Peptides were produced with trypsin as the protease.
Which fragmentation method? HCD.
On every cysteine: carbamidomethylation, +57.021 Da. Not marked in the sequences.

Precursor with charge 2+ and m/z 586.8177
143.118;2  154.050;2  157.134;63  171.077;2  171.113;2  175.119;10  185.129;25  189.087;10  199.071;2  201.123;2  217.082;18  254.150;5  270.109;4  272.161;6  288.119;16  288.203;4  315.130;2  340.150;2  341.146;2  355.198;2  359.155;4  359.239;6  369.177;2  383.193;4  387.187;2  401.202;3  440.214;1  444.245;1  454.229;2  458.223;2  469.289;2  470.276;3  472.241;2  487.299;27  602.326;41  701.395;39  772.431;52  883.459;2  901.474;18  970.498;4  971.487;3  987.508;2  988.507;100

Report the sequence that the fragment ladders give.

The 2+ precursor ion, m/z 586.8177, has neutral mass 1171.621 Da.

Reading the y ions from the C-terminus, with water plus a proton (19.018) as the start:
y1 175.119: +156.101 = R
y2 288.203: +113.084 = L/I
y3 359.239: +71.036 = A
y4 487.299: +128.060 = Q
y5 602.326: +115.027 = D
y6 701.395: +99.069 = V
y7 772.431: +71.036 = A
y8 901.474: +129.043 = tentatively E
y9 988.507: +87.033 = S
MH+ exceeds the last y ion by 184.12, corresponding to maybe A + L/I; order not shown

Start at 1.007 (a proton) and follow the b series from the N-terminus:
b2 185.129: +184.122 = maybe A + L/I; order not shown
b3 272.161: +87.032 = S
b4 401.202: +129.041 = tentatively E
b5 472.241: +71.039 = A

These steps get as far as {184.122}S{129.041}AVDQALR, leaving the gaps open. Each L may be isoleucine.

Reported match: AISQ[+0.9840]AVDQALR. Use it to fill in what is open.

184.122 Da is AI, whose residues add up to 184.121.
129.041 Da is Q[+0.9840], whose residues add up to 129.043.
The peptide's calculated mass is 1171.620 Da.

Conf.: near certain
Fragment matches:
  143.118 int. AV-28
  157.134 a2
  171.113 int. AV
  175.119 y1
  185.129 b2
  189.087 int. SQ[+0.9840]-28
  199.071 int. SQ[+0.9840]-18
  201.123 int. IS
  217.082 int. SQ[+0.9840]
  254.150 b3-18
  270.109 int. SQ[+0.9840]A-18
  272.161 b3
  288.119 int. SQ[+0.9840]A
  288.203 y2
  315.130 int. DQA
  359.239 y3
  383.193 b4-18
  387.187 int. SQ[+0.9840]AV
  401.202 b4
  444.245 a5
  454.229 b5-18
  469.289 y4-18
  470.276 y4-17
  472.241 b5
  487.299 y4
  602.326 y5
  701.395 y6
  772.431 y7
  883.459 y8-18
  901.474 y8
  970.498 y9-18
  971.487 y9-17
  988.507 y9